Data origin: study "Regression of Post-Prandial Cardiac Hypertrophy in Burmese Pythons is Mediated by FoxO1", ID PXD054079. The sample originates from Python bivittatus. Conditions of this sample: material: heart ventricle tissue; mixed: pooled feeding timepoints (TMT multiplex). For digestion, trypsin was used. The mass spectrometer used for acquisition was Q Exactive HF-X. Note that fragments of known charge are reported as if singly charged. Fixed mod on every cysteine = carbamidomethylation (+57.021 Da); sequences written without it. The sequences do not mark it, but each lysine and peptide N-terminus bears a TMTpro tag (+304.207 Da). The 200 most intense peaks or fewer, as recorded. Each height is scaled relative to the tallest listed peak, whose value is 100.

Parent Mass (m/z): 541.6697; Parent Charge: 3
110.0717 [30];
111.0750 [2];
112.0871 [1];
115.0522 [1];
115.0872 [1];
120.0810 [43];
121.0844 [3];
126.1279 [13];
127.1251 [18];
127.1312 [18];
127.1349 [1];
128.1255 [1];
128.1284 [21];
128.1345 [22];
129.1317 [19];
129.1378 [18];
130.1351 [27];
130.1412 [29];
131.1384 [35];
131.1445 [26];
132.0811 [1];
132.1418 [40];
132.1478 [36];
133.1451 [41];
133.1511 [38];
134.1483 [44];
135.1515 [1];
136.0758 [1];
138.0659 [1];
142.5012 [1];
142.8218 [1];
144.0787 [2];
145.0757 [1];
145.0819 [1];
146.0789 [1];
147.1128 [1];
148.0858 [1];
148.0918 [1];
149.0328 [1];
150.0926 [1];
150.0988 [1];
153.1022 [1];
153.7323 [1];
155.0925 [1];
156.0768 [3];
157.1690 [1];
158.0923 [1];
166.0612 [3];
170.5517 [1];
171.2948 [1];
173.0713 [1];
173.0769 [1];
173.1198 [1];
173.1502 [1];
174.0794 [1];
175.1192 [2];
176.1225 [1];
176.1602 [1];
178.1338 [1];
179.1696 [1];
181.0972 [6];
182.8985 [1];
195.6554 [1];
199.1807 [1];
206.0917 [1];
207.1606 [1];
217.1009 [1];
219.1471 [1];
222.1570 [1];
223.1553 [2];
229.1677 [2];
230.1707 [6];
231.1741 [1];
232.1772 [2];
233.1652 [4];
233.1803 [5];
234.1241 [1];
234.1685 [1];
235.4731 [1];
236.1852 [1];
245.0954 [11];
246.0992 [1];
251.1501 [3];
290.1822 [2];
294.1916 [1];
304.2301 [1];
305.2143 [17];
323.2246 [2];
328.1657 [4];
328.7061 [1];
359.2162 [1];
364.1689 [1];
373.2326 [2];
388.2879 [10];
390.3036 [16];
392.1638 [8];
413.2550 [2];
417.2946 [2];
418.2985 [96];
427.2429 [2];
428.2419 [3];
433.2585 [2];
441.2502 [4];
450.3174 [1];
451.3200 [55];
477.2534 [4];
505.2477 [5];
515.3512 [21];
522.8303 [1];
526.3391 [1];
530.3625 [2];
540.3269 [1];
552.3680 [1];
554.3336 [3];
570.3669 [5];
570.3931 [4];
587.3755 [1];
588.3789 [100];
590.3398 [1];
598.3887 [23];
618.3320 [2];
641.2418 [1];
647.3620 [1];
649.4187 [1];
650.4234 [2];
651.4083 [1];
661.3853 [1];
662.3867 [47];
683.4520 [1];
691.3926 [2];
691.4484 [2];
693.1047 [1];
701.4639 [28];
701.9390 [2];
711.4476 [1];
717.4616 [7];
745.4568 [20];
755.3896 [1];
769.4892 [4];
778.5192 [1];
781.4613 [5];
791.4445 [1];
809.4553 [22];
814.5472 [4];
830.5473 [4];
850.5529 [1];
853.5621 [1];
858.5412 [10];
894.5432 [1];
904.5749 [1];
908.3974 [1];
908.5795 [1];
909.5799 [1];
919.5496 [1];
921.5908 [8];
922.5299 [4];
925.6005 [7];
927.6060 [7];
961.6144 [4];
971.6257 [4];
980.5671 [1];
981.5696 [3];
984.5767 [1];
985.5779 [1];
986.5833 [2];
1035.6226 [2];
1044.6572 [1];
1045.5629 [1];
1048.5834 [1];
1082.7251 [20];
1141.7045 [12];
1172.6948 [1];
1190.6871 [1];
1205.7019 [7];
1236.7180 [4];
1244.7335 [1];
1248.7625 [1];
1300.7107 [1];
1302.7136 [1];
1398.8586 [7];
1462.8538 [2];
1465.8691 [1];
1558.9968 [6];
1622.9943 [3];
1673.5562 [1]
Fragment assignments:
y1 451.3200
y2 588.3789
y3 701.4639
y4 814.5472
y5 961.6144
y7 1205.7019
b1 418.2985
b2 515.3512
b3 662.3867
b4 809.4553
b6 1035.6226
y2-H2O 570.3669
y3-H2O 683.4520
y6-CH4SO 1044.6572
y7-CH4SO 1141.7045
b3-CH4SO 598.3887
b4-CH4SO 745.4568
b4-H2O 791.4445
b5-CH4SO 858.5412
b6-CH4SO 971.6257
a1 390.3036
a4 781.4613
precursor 1622.9943
int PM(+15.99)-CO 217.1009
int IH-CO 223.1553
int PM(+15.99) 245.0954
int IH 251.1501
int PM(+15.99)F 392.1638
int PM(+15.99)FI 505.2477
int PM(+15.99)FII 618.3320
int PM(+15.99)FIIH 755.3896
H immonium 110.0717
F immonium 120.0810
tag ion 305.2143
reporter ion 126.1279
reporter ion 127.1251
reporter ion 127.1312
reporter ion 127.1349
reporter ion 128.1255
reporter ion 128.1284
reporter ion 128.1345
reporter ion 129.1317
reporter ion 129.1378
reporter ion 130.1351
reporter ion 130.1412
reporter ion 131.1384
reporter ion 131.1445
reporter ion 132.1418
reporter ion 132.1478
reporter ion 133.1451
reporter ion 133.1511
reporter ion 134.1483
reporter ion 135.1515
H immonium isotope 111.0750
F immonium isotope 121.0844
int PM(+15.99) isotope 246.0992
Candidate: IPM(+15.99)FIIHK - 99%
Chemical formula: C65[13C]14H129N13[15N]4O16S
Calculated monoisotopic mass: 1621.9875 Da
Backbone bonds with an ion: 7 of 7
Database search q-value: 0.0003
From protein: Prolyl endopeptidase (PREP, A0A9F2NVU7)
Position in protein: 450-457
Species: Python bivittatus
Observed mass: 1621.987 Da
Stretches of unproven order: none